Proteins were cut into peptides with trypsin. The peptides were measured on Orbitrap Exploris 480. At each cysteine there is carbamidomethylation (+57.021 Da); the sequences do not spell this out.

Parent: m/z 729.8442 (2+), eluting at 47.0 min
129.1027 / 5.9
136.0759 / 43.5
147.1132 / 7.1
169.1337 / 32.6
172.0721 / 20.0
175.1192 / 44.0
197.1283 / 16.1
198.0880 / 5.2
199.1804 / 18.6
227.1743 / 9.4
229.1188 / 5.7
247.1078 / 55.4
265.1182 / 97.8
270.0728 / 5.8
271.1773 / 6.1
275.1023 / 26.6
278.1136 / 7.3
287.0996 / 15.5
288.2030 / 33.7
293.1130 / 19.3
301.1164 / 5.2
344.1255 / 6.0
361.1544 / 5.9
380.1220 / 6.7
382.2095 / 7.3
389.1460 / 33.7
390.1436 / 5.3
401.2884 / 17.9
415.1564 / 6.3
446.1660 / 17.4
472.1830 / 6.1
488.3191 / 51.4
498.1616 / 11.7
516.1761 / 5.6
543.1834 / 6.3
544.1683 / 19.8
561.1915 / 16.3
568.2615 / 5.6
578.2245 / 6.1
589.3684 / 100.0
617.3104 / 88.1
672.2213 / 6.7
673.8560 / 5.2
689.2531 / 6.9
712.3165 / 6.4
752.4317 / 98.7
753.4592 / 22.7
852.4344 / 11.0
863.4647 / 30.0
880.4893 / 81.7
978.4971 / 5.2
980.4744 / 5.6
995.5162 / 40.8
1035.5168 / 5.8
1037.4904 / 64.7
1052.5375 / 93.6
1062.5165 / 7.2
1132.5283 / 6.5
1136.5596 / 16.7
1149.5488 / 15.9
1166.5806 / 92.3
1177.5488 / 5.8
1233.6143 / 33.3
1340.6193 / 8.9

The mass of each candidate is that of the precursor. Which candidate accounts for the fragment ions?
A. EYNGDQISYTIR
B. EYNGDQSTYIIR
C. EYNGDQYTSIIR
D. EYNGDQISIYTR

Option C. A count of matched b and y ions gives 8 for A, 9 for B, 11 for C and 7 for D.

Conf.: confident
Ion assignments:
| m/z | ion |
|---|---|
| 589.3684 | y5 |
| 752.4317 | y6 |
| 265.1182 | a2 |
| 1052.5375 | y9 |
| 1166.5806 | y10 |
| 880.4893 | y7 |
| 488.3191 | y4 |
| 175.1192 | y1 |
| 136.0759 | Y immonium |
| 995.5162 | y8 |
| 288.2030 | y2 |
| 389.1460 | b3-H2O |
| 863.4647 | y7-NH3 |
| 275.1023 | b2-H2O |
| 172.0721 | int. NG |
| 293.1130 | b2 |
| 401.2884 | y3 |
| 446.1660 | b4-H2O |
| 561.1915 | b5-H2O |
| 1149.5488 | y10-NH3 |
| 287.0996 | int. NGD |
| 278.1136 | int. YN |
| 689.2531 | b6-H2O |
| 415.1564 | int. NGDQ |
| 271.1773 | y2-NH3 |
| 1035.5168 | y9-NH3 |
| 301.1164 | int. GDQ |
| 978.4971 | y8-NH3 |
Likely also present: ILPVGQVNAYEEK (2+, m/z 730.39): y1 147.1132, b2 227.1743, y4 568.2615, y8 980.4744, y9 1037.4904, y10 1136.5596, y11 1233.6143